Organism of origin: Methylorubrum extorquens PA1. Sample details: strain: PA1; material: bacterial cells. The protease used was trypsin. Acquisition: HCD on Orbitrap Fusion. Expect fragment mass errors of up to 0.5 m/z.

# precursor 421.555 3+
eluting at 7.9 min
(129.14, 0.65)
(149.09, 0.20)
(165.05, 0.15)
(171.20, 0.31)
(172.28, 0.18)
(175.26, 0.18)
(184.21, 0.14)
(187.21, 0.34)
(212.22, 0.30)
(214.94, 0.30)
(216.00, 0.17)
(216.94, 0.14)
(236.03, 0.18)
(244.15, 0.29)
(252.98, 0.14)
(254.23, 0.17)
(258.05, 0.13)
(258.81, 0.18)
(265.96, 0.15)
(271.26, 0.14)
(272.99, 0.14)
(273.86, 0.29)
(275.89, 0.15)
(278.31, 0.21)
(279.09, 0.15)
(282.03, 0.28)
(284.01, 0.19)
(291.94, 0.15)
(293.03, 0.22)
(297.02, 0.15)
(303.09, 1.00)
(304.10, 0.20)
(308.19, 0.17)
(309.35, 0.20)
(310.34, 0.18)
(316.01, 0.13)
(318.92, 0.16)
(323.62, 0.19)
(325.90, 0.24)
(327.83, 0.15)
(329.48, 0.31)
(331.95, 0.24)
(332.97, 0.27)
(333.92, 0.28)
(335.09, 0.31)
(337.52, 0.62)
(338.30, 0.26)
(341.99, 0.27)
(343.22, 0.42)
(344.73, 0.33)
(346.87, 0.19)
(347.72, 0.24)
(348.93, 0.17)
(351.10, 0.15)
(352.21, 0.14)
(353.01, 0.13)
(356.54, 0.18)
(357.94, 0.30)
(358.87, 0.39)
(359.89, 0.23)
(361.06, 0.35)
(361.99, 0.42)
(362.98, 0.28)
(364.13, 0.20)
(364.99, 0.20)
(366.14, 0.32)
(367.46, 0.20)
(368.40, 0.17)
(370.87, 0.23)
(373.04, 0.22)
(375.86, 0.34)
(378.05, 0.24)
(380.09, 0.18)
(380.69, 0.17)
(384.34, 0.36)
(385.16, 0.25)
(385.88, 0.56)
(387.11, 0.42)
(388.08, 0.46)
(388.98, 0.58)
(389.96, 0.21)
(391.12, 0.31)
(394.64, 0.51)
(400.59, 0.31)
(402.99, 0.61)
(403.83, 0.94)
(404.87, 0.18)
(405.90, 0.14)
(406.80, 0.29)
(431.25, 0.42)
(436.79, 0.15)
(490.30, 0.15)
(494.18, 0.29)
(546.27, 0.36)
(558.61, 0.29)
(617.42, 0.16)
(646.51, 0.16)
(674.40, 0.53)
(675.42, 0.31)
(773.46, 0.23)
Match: M[Oxidation]KDVVGADKAGR
Est. probability: 99%
Lower-ranked matches: none in contention
Modified residues: oxidation on M1
Elemental formula: C51H91N17O18S
Monoisotopic mass: 1261.6449 Da
Backbone bonds with an ion: 9 of 11
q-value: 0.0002
Measured neutral mass: 1261.643 Da
Residues the ladder does not order: M1-D3
Assigned peaks: [(175.26, "y1"), (303.09, "y3"), (309.35, "y6^2"), (323.62, "b6^2"), (337.52, "y7^2"), (344.73, "b10^3"), (391.12, "b3"), (431.25, "y4"), (436.79, "y9^2"), (490.30, "b4"), (546.27, "y5"), (617.42, "y6"), (674.40, "y7"), (773.46, "y8")]